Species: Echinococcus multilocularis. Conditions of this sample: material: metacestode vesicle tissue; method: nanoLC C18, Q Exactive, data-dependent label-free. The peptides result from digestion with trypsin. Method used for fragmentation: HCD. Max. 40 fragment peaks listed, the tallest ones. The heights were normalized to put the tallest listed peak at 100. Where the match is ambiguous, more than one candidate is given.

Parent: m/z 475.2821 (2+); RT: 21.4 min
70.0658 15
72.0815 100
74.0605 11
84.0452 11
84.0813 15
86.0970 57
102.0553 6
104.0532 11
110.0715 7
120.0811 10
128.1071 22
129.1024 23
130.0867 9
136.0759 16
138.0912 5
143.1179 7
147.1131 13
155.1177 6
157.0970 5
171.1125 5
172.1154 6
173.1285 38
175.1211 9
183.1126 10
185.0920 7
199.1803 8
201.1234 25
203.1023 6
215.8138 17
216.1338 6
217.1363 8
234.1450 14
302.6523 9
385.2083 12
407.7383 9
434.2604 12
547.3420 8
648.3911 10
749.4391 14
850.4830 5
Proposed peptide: VTTTLSISK (99%)
Calculated monoisotopic mass: 948.5492 Da; Precursor error: +0.5 ppm; Intensity explained: 67%; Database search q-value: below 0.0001; From protein: Phosphatidylinositol-3-phosphatase SAC1 (EmuJ_001151400, A0A068YNK7); Location: 22-30; Measured neutral mass: 948.550 Da; Residues the ladder does not order: S6-I7
Fragment annotation:
70.0658 15 ?
72.0815 100 immonium V
74.0605 11 immonium T
84.0452 11 ?
84.0813 15 immonium K-17
86.0970 57 immonium L/I
102.0553 6 ?
104.0532 11 ?
110.0715 7 ?
120.0811 10 ?
128.1071 22 ?
129.1024 23 y1-18
130.0867 9 y1-17
136.0759 16 ?
138.0912 5 ?
143.1179 7 ?
147.1131 13 y1
155.1177 6 ?
157.0970 5 ?
171.1125 5 ?
172.1154 6 ?
173.1285 38 a2
175.1211 9 ?
183.1126 10 b2-18
185.0920 7 internal TT-18
199.1803 8 ?
201.1234 25 b2
203.1023 6 internal TT
215.8138 17 ?
216.1338 6 y2-18
217.1363 8 ?
234.1450 14 y2
302.6523 9 ?
385.2083 12 b4-18
407.7383 9 ?
434.2604 12 y4
547.3420 8 y5
648.3911 10 y6
749.4391 14 y7
850.4830 5 y8